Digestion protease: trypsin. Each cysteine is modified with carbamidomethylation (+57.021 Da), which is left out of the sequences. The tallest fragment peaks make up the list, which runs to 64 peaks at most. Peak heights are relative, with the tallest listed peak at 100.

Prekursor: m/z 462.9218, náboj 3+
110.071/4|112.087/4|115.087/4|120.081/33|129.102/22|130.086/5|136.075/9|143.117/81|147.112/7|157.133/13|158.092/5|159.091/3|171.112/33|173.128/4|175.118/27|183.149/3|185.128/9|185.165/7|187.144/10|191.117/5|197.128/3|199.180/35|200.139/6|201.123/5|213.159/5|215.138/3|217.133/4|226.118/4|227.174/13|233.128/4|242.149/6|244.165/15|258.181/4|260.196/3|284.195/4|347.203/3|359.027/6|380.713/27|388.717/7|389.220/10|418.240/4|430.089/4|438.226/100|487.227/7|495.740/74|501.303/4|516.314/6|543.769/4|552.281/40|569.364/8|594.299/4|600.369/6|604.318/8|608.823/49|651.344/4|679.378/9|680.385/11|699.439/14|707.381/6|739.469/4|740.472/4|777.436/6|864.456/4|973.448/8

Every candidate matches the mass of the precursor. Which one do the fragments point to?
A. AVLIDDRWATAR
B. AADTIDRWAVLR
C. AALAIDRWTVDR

Result: A, AVLIDDRWATAR.

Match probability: 99%
Fragment assignments: 175.118 [y1], 347.203 [y3], 418.240 [y4], 604.318 [y5], 380.713 [y6++], 438.226 [y7++], 495.740 [y8++], 552.281 [y9++], 608.823 [y10++], 171.112 [b2], 284.195 [b3], 158.092 [y1-NH3], 973.448 [y8-NH3], 487.227 [y8-NH3++], 543.769 [y9-NH3++], 143.117 [a2], 185.165 [internal-VL-CO], 199.180 [internal-LI-CO], 213.159 [internal-VL], 227.174 [internal-LI], 112.087 [imm(R-NH3)], 159.091 [imm(W)]